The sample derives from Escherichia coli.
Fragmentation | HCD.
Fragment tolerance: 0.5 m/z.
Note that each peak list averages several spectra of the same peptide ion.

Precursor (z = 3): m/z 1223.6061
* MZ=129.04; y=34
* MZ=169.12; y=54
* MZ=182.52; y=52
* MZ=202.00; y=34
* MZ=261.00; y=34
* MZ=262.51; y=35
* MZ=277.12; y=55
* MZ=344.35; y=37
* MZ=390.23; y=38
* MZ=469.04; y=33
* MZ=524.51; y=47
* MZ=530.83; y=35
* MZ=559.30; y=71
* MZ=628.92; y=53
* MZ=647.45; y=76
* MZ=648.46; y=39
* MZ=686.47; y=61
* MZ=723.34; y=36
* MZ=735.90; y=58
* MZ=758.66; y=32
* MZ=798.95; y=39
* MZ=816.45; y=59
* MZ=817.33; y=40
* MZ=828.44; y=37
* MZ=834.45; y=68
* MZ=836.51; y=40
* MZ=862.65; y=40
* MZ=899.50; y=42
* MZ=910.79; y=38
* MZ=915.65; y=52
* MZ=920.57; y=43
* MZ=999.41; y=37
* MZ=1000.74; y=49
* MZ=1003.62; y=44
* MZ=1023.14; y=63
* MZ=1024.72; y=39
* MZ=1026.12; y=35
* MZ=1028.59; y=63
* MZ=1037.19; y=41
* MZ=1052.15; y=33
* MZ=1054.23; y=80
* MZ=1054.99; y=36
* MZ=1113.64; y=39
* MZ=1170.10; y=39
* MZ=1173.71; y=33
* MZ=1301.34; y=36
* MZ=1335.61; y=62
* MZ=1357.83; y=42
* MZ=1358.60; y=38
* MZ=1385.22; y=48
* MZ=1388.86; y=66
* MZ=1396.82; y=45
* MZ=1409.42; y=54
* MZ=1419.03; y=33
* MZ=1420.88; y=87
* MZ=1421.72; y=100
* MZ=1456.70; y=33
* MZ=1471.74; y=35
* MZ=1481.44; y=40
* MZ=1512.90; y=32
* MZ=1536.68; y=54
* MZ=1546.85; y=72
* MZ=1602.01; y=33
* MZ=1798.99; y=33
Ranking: {"QQPGHEGVTQQTLTLTFN[Deamidated]SSGVLTN[Deamidated]IDNKPALSGN": "leaning, 80%"}
Peak identities: y3 (277.12), y4 (390.23), y7 (686.47), y9 (915.65), y10 (1028.59), y13 (1357.83), y14 (1456.70), y20 2+ (1026.12), y27 2+ (1419.03)